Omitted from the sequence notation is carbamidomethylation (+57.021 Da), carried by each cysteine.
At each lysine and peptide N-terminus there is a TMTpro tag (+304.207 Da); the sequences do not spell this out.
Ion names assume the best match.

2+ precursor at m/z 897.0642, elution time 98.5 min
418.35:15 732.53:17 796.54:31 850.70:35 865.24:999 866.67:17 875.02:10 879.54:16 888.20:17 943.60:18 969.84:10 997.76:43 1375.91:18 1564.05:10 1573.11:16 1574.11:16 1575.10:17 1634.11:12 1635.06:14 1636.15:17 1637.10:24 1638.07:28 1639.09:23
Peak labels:
418.35 b1
796.54 y4
850.70 b2
997.76 b3
Proposed peptides:
* IKFPTM[+15.9949]K (high)
Mods: oxidation on M6 | Molecular formula: C65[13C]21H144N12[15N]6O19S | Calculated monoisotopic mass: 1792.1102 Da | Intensity explained: 9% | Bond coverage: 3 of 6 | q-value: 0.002 | Protein: Neuroblast differentiation-associated protein AHNAK (AHNAK, Q09666) | Organism: Homo sapiens | Observed mass: 1792.114 Da

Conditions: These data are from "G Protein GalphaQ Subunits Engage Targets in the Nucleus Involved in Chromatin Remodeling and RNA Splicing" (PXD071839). The biological source of the sample is Homo sapiens. The sample: strain: HEK293A; material: cells; extract: streptavidin pulldown of biotinylated proteins; multiplexed conditions: Galphaq(Q209L)-TurboID, Galphaq(wild type)-TurboID, TurboID-CaaX control. Proteolysis was carried out with trypsin. Which instrument and fragmentation? Orbitrap Fusion and CID. Fragment tolerance: 0.5 m/z.